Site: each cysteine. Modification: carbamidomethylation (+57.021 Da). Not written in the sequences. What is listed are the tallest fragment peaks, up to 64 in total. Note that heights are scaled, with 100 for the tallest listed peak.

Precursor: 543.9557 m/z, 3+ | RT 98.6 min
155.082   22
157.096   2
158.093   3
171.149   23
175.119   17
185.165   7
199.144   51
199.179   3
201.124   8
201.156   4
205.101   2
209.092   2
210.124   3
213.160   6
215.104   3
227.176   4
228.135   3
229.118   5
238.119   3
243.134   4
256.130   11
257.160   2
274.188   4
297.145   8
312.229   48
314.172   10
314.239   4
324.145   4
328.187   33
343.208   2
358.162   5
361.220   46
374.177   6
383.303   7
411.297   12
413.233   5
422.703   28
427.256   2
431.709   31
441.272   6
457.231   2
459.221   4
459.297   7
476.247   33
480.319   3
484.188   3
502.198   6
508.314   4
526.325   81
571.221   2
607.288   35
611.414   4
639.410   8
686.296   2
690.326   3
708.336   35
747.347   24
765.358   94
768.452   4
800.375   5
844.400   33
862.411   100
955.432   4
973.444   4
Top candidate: [Dimethyl]-AVLVDLEPGTMDSVR (fairly confident)
PTMs: dimethylation on the N-terminus
Formula: C70H120N18O24S
Precursor mass error: +0.6 ppm
Matched intensity: 92%
Backbone bonds with an ion: 13 of 14
Annotation: y1+ +R 175.119, y2+ +V 274.188, y3+ +S 361.220, y4+ +D 476.247, y5+ +M 607.288, y6+ +T 708.336, y7+ +G 765.358, y8+ +P 862.411, y8++ 431.709, b2+ +[Dimethyl]-AV 199.144, b3+ +L 312.229, b4+ +V 411.297, b5+ +D 526.325, b6+ +L 639.410, b7+ +E 768.452, y1-NH3+ 158.093, y2-NH3+ 257.160, y3-H2O+ 343.208, y4-NH3+ 459.221, y6-H2O+ 690.326, y7-H2O+ 747.347, y7-H2O++ 374.177, y8-H2O+ 844.400, y8-H2O++ 422.703, y9-H2O+ 973.444, b5-H2O+ 508.314, a2+ 171.149, a4+ 383.303, a6+ 611.414, int. PG 155.082, int. VL-CO 185.165, int. DL-CO 201.124, int. VL 213.160, int. VD 215.104, int. DL 229.118, int. PGT-H2O 238.119, int. LE 243.134, int. PGT 256.130, int. LVD 328.187, int. DLE 358.162, int. VLVD 427.256, int. LVDL 441.272, int. VDLE 457.231, int. PGTMD 502.198

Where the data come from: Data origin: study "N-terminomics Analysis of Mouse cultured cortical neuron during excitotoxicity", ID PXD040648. organism=Mus musculus. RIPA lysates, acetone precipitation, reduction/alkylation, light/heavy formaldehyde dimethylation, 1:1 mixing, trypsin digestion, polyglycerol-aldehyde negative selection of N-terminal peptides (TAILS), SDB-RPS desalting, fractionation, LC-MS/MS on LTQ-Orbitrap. Cleavage enzyme: trypsin. Mass spectrometer LTQ Orbitrap, fragmentation HCD.